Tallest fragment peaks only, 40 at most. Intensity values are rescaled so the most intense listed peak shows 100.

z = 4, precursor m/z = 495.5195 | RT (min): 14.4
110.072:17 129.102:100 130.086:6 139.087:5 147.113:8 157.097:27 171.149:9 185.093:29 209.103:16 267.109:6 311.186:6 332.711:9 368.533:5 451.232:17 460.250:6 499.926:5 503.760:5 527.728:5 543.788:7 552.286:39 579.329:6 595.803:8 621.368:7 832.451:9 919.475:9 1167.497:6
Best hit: IKIEHAPSPSSGGTLKNDK
Chance of being right: 0.90
Molecular formula: C85H143N25O29
Calculated monoisotopic mass: 1978.0484 Da
Precursor error: +0.3 ppm
Bond coverage: 7 of 18
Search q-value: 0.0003
Protein: Cyclin-dependent kinase 13 (CDK13, Q14004)
Location: 518-536
Precursor neutral mass: 1978.049 Da
Interpreted peaks: 147.113 = y1, 832.451 = y8, 919.475 = y9, 460.250 = y9++, 503.760 = y10++, 552.286 = y11++, 368.533 = y11+++, 595.803 = y12++, 621.368 = b5, 311.186 = b5++, 129.102 = y1-H2O, 130.086 = y1-NH3, 451.232 = y9-H2O++, 110.072 = immonium H

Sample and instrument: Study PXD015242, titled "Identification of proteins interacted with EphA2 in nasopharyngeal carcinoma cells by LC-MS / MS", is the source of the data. The sample derives from Homo sapiens. The sample: strain: 5-8F nasopharyngeal carcinoma cell line; material: cell lysate; health: nasopharyngeal carcinoma; extract: anti-EphA2 co-immunoprecipitate, SDS-PAGE in-gel tryptic digest. For digestion, trypsin was used. The instrument was Q Exactive, and the fragmentation method was HCD.